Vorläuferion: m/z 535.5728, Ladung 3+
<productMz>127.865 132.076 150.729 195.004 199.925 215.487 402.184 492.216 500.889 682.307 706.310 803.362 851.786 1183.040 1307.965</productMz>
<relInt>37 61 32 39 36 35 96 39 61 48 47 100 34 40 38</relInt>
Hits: {"NQDHVAHPSNQSDR": 0.60}
Ions assigned: 402.18 y7++, 706.31 y6, 803.36 y7

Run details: Sample: Nitrososphaera viennensis EN76. Sample details: strain: EN76; material: membrane protein complex (ammonia monooxygenase band); treatment: DSSO cross-linking; medium: freshwater medium with ammonium chloride and pyruvate, continuous culture; extract: DDM membrane extract, BN-PAGE band 7. Peptides were generated by digestion with trypsin. MS2 spectra: HCD, acquired on Q Exactive HF.